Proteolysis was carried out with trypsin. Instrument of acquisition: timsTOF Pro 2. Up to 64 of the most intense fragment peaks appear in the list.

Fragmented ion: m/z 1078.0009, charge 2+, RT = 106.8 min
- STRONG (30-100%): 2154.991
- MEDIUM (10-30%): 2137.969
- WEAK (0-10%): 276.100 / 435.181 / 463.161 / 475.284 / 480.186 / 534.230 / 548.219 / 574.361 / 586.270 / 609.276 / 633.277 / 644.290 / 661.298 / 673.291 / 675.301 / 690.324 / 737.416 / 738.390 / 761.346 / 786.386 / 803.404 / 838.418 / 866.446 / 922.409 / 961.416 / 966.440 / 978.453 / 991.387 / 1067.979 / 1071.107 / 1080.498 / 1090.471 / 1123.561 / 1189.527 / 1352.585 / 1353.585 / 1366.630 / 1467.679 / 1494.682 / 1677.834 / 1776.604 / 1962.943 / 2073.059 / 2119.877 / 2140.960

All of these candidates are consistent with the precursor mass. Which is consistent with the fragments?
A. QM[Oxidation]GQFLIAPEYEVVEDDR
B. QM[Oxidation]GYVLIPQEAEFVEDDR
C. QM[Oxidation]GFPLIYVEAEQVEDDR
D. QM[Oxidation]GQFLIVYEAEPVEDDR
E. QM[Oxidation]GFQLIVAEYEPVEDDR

It is C, QM[Oxidation]GFPLIYVEAEQVEDDR.

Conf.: 99%
Ion assignments: 633.277 [y5], 761.346 [y6], 961.416 [y8], 1090.471 [y9], 1189.527 [y10], 1352.585 [y11], 838.418 [y14^2+], 276.100 [b2], 480.186 [b4], 690.324 [b6], 803.404 [b7], 586.270 [y10-H2O^2+], 1962.943 [y17-CH4SO], 463.161 [b4-NH3], 673.291 [b6-NH3], 786.386 [b7-NH3], 2154.991 [prec]